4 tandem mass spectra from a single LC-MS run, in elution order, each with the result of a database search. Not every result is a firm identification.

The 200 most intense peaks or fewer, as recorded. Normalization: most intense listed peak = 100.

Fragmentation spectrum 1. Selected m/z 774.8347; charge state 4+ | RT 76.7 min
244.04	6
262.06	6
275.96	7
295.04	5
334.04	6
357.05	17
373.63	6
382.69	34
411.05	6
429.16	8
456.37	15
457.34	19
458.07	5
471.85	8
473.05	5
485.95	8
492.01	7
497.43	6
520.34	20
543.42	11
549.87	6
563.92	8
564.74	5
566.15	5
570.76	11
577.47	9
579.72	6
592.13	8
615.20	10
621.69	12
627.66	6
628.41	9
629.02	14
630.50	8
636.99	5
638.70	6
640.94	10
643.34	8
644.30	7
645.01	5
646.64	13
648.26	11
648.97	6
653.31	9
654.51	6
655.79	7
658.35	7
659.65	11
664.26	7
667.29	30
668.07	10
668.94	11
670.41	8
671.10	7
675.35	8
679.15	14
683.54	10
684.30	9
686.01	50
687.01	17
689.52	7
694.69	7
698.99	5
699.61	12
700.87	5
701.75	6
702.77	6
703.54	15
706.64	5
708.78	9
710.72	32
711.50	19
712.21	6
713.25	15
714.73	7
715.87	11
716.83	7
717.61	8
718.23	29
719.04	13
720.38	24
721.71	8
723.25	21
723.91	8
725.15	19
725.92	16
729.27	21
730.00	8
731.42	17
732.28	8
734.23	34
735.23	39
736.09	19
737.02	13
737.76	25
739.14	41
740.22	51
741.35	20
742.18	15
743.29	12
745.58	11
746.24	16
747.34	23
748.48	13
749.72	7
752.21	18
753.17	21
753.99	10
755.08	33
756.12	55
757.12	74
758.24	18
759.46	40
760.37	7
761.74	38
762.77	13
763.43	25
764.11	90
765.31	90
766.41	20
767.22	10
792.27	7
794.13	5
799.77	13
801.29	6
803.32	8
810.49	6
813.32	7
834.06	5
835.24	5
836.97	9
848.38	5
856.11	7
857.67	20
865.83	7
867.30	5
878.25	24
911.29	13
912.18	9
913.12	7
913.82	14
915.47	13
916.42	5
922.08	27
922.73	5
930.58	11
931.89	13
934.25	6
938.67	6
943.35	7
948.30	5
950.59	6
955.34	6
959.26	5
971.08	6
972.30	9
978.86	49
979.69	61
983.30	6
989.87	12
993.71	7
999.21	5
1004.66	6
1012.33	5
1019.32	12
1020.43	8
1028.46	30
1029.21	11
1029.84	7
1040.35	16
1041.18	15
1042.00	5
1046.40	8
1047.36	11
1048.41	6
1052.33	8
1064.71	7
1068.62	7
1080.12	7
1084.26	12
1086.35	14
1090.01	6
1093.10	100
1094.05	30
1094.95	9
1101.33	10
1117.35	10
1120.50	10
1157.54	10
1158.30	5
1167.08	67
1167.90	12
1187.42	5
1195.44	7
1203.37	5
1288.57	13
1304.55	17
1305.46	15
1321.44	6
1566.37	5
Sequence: IPENALEC[Carbamidomethyl]HEYIEDENVEFPTC[Carbamidomethyl]C[Carbamidomethyl]AR picked at isotope +1
Chance of being right: 99%
Assigned peaks: 382.69 (y6 2+), 456.37 (y7 2+), 566.15 (y4), 667.29 (y5), 735.23 (b12 2+), 747.34 (y6-NH3), 748.48 (y6-NH3 M+1), 764.11 (y6), 799.77 (b13 2+), 911.29 (y7), 912.18 (y7 M+1), 922.08 (b15 2+), 978.86 (b16 2+), 1028.46 (b17 2+), 1040.35 (y8), 1046.40 (b9-H2O), 1093.10 (b18 2+)

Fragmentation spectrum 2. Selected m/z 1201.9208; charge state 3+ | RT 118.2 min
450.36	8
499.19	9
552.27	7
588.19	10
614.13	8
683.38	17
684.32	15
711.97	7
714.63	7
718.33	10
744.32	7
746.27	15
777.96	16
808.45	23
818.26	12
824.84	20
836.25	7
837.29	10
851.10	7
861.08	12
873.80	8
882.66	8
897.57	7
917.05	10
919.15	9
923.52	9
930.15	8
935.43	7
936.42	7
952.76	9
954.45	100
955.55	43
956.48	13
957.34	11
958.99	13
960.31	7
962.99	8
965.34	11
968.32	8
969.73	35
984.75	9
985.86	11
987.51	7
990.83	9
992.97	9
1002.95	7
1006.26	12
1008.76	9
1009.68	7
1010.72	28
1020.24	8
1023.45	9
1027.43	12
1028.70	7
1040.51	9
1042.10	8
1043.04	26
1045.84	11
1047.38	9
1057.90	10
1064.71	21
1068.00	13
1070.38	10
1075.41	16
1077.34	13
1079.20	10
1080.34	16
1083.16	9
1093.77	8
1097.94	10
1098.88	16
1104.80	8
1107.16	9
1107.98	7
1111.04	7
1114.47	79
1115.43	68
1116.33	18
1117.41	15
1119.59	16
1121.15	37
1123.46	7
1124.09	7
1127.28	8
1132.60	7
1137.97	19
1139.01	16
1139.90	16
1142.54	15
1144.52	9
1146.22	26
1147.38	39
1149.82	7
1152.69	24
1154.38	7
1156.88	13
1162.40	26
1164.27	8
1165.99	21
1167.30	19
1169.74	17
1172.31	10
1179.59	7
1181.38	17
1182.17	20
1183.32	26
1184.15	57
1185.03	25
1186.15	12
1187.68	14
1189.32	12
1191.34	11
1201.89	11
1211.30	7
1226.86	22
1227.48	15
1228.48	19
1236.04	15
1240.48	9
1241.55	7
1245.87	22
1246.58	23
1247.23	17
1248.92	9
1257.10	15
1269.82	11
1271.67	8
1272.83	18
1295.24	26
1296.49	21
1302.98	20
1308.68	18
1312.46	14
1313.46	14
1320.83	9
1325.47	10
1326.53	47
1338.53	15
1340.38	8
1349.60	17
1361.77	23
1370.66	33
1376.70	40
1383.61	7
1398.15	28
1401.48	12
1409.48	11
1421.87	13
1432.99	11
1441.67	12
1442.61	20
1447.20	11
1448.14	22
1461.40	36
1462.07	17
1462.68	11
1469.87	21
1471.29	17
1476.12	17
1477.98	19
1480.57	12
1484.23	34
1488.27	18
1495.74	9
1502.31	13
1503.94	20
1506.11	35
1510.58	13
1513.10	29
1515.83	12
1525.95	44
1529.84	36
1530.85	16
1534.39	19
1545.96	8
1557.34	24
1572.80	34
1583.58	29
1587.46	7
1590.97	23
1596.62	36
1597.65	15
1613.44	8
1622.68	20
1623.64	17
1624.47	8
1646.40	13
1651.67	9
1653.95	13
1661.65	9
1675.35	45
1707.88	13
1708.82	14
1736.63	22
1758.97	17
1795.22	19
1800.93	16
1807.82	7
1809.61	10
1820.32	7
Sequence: YLC[Carbamidomethyl]DMPANVM[Oxidation]TPAGLAQEALDVLC[Carbamidomethyl]PLGVQVSVR
Chance of being right: 55%
Close rivals: YLC[Carbamidomethyl]DM[Oxidation]PANVMTPAGLAQEALDVLC[Carbamidomethyl]PLGVQVSVR (confidence 10%)
Too few site-determining ions to place the modification firmly.
Assigned peaks for the leading candidate: 552.27 (b4), 588.19 (y5), 744.32 (y7), 851.10 (b7), 936.42 (y9-H2O), 954.45 (y9), 955.55 (y9 M+1), 965.34 (b8), 1114.47 (y10), 1115.43 (y10 M+1), 1211.30 (b10), 1227.48 (y11), 1312.46 (b11), 1313.46 (b11 M+1), 1325.47 (b24 2+), 1326.53 (y12), 1409.48 (b12), 1441.67 (y13), 1461.40 (y28 2+), 1480.57 (b13), 1572.80 (b29 2+)

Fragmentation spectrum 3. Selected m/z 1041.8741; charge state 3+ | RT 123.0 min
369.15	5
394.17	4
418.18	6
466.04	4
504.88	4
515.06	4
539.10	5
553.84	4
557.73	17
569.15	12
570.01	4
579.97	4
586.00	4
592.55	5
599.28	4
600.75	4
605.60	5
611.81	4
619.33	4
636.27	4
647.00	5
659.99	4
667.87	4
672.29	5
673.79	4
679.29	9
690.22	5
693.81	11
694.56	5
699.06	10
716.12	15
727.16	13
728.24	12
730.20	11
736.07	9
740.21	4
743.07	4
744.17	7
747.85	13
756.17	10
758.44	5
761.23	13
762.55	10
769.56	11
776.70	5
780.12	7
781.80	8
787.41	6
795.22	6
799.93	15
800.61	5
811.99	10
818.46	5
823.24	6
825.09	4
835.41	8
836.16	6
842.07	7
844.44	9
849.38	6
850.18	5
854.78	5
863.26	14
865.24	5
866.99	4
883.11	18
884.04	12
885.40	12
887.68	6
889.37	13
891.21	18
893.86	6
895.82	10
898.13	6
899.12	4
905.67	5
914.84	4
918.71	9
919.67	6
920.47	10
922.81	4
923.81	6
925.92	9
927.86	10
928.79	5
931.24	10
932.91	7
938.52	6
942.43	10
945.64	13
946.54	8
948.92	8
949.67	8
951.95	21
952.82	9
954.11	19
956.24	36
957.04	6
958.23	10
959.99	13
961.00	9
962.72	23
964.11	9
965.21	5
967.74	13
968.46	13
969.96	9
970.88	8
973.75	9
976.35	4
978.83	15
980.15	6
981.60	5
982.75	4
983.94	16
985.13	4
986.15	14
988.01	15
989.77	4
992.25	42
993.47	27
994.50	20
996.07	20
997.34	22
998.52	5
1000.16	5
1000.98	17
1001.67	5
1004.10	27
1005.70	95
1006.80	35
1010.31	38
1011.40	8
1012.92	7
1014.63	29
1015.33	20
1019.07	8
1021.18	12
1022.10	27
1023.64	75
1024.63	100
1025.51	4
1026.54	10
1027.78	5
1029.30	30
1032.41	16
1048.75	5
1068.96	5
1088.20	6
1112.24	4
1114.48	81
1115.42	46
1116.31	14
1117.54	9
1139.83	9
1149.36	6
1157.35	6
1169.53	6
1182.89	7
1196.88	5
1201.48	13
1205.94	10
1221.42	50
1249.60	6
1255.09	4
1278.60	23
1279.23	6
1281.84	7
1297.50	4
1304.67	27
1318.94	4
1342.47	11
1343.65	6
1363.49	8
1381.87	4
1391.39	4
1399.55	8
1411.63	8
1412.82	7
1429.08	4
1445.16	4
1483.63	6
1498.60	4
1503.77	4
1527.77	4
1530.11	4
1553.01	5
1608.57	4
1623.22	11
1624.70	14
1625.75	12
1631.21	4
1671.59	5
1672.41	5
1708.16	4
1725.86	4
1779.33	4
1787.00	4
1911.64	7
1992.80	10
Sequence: GGDEPLPEGLFWLLVTGEVPTEAQVAAISK
Chance of being right: 45%
Assigned peaks: 418.18 (y4), 569.15 (b6), 570.01 (b6 M+1), 787.41 (y8), 795.22 (b8), 800.61 (y16 2+), 863.26 (b16 2+), 956.24 (b18 2+), 1005.70 (b19 2+), 1114.48 (y11), 1115.42 (y11 M+1), 1278.60 (y24 2+), 1411.63 (b13), 1412.82 (b13 M+1)

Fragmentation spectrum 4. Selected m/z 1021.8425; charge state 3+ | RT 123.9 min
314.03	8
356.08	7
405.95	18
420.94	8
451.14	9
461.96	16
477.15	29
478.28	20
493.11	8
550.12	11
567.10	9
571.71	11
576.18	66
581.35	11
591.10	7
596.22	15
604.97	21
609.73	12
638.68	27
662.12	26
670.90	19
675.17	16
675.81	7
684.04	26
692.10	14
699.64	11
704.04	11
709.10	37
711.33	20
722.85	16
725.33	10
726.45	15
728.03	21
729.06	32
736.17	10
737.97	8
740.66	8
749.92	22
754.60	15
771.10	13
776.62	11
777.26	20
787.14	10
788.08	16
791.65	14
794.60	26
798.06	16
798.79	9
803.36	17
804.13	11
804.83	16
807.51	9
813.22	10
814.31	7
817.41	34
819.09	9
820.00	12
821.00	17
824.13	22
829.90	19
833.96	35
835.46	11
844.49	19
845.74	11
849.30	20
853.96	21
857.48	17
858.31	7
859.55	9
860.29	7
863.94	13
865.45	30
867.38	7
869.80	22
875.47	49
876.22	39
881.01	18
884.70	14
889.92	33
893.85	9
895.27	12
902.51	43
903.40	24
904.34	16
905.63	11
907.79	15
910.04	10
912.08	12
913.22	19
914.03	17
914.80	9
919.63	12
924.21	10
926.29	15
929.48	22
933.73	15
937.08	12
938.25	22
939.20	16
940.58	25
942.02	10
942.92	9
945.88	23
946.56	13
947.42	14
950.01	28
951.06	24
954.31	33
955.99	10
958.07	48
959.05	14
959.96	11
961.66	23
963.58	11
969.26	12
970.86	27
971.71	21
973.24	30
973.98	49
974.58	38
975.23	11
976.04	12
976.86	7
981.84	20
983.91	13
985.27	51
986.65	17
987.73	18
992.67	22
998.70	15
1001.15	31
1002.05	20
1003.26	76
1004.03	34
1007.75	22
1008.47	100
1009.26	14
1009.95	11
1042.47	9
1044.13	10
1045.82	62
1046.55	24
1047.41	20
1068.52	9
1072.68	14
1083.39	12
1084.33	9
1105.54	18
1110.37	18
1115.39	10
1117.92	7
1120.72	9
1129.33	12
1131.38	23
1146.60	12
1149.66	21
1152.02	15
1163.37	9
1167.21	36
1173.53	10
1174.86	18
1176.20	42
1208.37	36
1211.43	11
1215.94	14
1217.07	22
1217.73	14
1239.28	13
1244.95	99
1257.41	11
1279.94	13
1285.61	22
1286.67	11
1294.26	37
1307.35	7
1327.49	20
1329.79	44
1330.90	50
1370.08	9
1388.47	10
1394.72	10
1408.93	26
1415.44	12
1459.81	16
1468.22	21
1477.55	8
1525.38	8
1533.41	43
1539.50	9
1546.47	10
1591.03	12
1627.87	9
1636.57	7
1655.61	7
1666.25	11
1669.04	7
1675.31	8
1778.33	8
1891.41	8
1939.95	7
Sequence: NYNTDLIESLELQNMLQAAVQVVAC[Carbamidomethyl]AR
Chance of being right: 80%
Close rivals: NFNTDLIESLELQNM[Oxidation]LQAAVQVVAC[Carbamidomethyl]AR (confidence 10%)
Different peptides fit this precursor.
Assigned peaks for the leading candidate: 405.95 (y3), 477.15 (y4), 493.11 (b4), 576.18 (y5), 591.10 (b5-NH3), 675.17 (y6), 709.10 (y13 2+), 803.36 (y7), 829.90 (y15 2+), 889.92 (b15 2+), 902.51 (y8), 903.40 (y8 M+1), 946.56 (b16 2+), 973.24 (y9), 1007.75 (y18 2+), 1045.82 (b18 2+), 1115.39 (y20 2+), 1163.37 (b10), 1244.95 (b22 2+), 1285.61 (y12), 1286.67 (y12 M+1), 1294.26 (b23 2+), 1329.79 (b24 2+), 1533.41 (b13)

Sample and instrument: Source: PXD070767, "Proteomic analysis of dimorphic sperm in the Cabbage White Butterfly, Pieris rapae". Sample origin: Pieris rapae rapae. Digestion was done with trypsin. The fragmentation method was CID, and the measurements were made on Orbitrap Fusion Lumos. Low-resolution MS/MS; allow 0.5 m/z on fragment masses.